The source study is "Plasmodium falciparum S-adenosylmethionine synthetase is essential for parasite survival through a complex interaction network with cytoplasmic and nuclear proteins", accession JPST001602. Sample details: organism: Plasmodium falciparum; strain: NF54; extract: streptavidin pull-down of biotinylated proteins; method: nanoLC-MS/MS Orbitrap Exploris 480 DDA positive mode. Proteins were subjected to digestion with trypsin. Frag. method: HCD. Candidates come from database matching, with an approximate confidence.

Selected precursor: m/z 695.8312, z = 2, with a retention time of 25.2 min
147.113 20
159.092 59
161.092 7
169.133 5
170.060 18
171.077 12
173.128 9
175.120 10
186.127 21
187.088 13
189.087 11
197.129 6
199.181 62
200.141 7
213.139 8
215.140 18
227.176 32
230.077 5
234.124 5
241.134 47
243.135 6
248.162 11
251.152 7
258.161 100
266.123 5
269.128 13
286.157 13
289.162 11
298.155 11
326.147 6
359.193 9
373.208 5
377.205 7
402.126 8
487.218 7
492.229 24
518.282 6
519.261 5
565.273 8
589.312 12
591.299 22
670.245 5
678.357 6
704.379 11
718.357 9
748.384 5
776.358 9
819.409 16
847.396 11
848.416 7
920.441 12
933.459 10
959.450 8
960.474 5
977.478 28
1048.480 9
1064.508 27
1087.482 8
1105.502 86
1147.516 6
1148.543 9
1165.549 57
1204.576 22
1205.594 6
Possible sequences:
1. WVGDNDIVDETK 99%
Mods: none; Calculated monoisotopic mass: 1389.6412 Da; Intensity explained: 42%; Backbone bonds with an ion: 11 of 11; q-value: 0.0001; Precursor neutral mass: 1389.648 Da; Order taken from the database: none
Annotated peaks: y1 +K 147.113, y2 +T 248.162, y3 +E 377.205, y4 +D 492.229, y5 +V 591.299, y6 +I 704.379, y7 +D 819.409, y8 +N 933.459, y9 +D 1048.480, y10 +G 1105.502, y11 +V 1204.576, b2 +WV 286.157, y3-H2O 359.193, y10-H2O 1087.482, b6-NH3 670.245, a2 258.161, int. DN 230.077, int. GDND 402.126, Imm-W 159.092